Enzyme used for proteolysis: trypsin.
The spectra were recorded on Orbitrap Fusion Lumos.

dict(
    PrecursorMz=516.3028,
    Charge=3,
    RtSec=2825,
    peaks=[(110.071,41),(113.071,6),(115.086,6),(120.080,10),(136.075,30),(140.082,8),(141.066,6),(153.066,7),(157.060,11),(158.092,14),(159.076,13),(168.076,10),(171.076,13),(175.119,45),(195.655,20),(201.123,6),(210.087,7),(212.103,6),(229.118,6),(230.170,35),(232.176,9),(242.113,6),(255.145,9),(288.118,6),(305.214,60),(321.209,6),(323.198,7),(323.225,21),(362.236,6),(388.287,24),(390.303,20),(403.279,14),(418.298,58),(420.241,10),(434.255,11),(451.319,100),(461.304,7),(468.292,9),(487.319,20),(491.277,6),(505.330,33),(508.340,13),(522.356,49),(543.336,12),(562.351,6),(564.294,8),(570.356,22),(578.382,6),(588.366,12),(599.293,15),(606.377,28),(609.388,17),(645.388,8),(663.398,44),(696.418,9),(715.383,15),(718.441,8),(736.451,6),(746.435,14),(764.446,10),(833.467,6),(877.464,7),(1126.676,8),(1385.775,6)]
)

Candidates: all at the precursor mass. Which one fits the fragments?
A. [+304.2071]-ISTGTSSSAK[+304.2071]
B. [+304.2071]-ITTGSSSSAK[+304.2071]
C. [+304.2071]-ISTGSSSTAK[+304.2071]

A, i.e. [+304.2071]-ISTGTSSSAK[+304.2071]. Series b and y, matched ions: 9 for A, 6 for B and 6 for C.

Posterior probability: 99%
Labelled peaks: [(451.319, "y1+"), (305.214, "whole tag"), (418.298, "b1+"), (522.356, "y2+"), (663.398, "b4+"), (505.330, "b2+"), (606.377, "b3+"), (390.303, "a1+"), (487.319, "b2-H2O+"), (609.388, "y3+"), (746.435, "b5-H2O+"), (159.076, "int TG"), (588.366, "b3-H2O+"), (764.446, "b5+"), (696.418, "y4+"), (645.388, "b4-H2O+"), (736.451, "a5+"), (578.382, "a3+"), (833.467, "b6-H2O+"), (141.066, "int TG-H2O")]